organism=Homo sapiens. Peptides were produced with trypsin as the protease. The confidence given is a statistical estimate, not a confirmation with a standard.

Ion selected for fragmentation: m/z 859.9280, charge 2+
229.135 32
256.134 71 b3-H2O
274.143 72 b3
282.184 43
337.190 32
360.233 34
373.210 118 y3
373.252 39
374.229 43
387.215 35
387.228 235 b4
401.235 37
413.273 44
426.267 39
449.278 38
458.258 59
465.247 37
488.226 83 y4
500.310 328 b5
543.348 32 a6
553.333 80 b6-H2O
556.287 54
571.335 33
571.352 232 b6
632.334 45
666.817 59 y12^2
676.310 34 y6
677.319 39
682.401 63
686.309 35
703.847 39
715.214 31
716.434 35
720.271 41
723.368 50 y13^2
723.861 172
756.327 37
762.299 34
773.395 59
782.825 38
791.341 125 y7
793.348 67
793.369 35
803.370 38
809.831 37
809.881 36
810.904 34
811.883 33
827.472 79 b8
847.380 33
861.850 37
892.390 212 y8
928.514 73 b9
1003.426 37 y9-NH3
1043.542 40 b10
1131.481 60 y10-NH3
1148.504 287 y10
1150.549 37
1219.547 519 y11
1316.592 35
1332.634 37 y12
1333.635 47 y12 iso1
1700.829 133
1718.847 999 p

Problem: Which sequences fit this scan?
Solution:
  SSVLIAQQTDTSDPEK | very strong